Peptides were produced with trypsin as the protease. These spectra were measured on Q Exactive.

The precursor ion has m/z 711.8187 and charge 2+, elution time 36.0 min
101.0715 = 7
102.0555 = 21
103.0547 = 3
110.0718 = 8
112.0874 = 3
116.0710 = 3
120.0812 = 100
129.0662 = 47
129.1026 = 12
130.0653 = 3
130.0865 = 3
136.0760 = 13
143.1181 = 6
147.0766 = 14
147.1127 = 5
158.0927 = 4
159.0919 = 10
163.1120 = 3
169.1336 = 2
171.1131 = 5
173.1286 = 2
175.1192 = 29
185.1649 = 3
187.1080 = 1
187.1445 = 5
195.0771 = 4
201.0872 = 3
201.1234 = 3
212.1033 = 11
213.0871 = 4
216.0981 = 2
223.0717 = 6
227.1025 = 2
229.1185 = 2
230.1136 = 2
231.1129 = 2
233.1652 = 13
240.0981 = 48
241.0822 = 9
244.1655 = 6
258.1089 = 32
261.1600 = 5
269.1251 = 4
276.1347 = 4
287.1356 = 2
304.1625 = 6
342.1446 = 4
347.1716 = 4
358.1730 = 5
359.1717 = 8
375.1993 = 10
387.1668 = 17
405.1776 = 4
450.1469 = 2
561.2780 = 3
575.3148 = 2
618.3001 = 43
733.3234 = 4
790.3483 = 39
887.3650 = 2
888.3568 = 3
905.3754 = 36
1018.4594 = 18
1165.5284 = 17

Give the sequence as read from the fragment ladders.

A precursor at m/z 711.8187 with charge 2+ means a neutral mass of 1421.623 Da.

y series, read from the C-terminus, beginning at water plus a proton (19.018):
y1 175.1192: +156.1014 = R
y2 304.1625: +129.0433 = E
y3 375.1993: +71.0368 = A
y4 561.2780: +186.0787 = W
y5 618.3001: +57.0221 = G
y6 733.3234: +115.0233 = D
y7 790.3483: +57.0249 = G
y8 905.3754: +115.0271 = D
y9 1018.4594: +113.0840 = L/I
y10 1165.5284: +147.0690 = F
Interval from the last y ion to the full peptide (MH+): 257.10 = possibly A + W, or C(+57.02) + P, or E + Q (order not shown)

b series, N-terminal end first, starting from the mass of a proton (1.007):
b2 258.1089: +257.1016 = possibly A + W, or C(+57.02) + P, or E + Q (order not shown)
b3 405.1776: +147.0687 = F

What the steps support is <257.1016>FLDGDGWAER; they leave the rest open. I and L are not distinguished.

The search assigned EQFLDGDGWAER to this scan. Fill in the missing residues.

EQ weighs 257.101, for the gap of 257.1016.
Calculated mass 1421.621 Da; observed 1421.623 Da.

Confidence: almost certain, 99%
Fragment assignments: Q immonium at 101.0715; a1 at 102.0555; R-NH3 immonium at 112.0874; F immonium at 120.0812; y1-NH3 at 158.0927; W immonium at 159.0919; y1 at 175.1192; int(AE) at 201.0872; int(LD-CO) at 201.1234; int(LD) at 229.1185; a2 at 230.1136; int(FL-CO) at 233.1652; b2-H2O at 240.0981; b2-NH3 at 241.0822; b2 at 258.1089; int(FL) at 261.1600; int(QF) at 276.1347; y2-NH3 at 287.1356; y2 at 304.1625; y3-NH3 at 358.1730; y3 at 375.1993; b3-H2O at 387.1668; b3 at 405.1776; y4 at 561.2780; y5 at 618.3001; y6 at 733.3234; y7 at 790.3483; y8-H2O at 887.3650; y8-NH3 at 888.3568; y8 at 905.3754; y9 at 1018.4594; y10 at 1165.5284